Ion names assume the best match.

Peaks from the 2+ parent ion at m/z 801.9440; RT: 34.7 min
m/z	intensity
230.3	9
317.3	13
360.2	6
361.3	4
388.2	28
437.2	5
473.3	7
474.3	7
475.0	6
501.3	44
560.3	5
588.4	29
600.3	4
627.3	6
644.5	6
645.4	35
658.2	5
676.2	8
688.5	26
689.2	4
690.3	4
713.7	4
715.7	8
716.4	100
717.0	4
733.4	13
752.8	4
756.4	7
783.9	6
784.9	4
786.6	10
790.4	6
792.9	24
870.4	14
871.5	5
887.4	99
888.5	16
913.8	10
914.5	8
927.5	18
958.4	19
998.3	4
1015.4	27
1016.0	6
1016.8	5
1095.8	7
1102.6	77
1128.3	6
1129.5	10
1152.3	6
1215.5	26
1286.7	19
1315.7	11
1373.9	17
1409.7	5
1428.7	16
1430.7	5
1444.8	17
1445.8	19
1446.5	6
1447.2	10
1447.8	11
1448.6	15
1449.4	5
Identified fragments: y7 at 733.4, y8 +G at 790.4, y9 +P at 887.4, y10 +A at 958.4, y11 +G at 1015.4, y12 +S at 1102.6, y13 +L at 1215.5, y14 +A at 1286.7, b1 +[TMT6plex]-S at 317.3, b2 +A at 388.2, b3 +L at 501.3, b4 +S at 588.4, b5 +G at 645.4, b6 +A at 716.4, b9 +PGG at 927.5, b11 +PA at 1095.8, b13 +GY at 1315.7, b14 +L at 1428.7, b5-H2O at 627.3, a2 at 360.2, a3 at 473.3, a4 at 560.3, a6 at 688.5, b8 or y9-NH3 at 870.4, precursor-H2O++ at 792.9, y9 isotope at 888.5
Proposed sequence: [TMT6plex]-SALSGAPGGPAGYLR - 99%
Mods: a TMT 6/10/11-plex tag on the N-terminus
Theoretical neutral mass: 1601.8728 Da
Share of listed intensity explained: 71%
Backbone bonds with an ion: 12 of 14
Taxon: Mus musculus
Neutral mass: 1601.873 Da
Order not shown by the fragments: P10-A11, G12-Y13

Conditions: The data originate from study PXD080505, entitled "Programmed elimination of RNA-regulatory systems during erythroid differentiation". Species listed for the study: Homo sapiens and Mus musculus. Sample details: material: sorted blood reticulocytes; method: TMT multiplexed, SPS-MS3 with FAIMS; fraction: BPRP fraction 08. Protein digestion was performed with trypsin. Fragmented by CID. Fragment masses are of low resolution, good to about 0.5 m/z.